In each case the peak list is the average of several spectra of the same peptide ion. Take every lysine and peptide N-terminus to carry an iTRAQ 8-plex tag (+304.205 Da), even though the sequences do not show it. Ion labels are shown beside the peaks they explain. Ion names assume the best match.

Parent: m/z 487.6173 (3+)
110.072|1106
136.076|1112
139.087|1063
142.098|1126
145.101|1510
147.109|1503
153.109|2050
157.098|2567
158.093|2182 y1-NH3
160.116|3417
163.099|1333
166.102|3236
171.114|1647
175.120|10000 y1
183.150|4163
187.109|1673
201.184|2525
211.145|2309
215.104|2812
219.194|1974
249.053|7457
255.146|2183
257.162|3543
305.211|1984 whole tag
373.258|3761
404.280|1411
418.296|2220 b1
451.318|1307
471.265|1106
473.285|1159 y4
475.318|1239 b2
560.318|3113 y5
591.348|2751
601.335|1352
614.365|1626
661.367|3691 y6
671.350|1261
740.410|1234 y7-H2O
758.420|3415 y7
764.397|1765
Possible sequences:
- LGDLPTSGQIR 99%
Modifications: only the fixed ones; Formula: C56[13C]7H109N18[15N]O20

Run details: Sample from Escherichia coli. Fragmentation technique: HCD.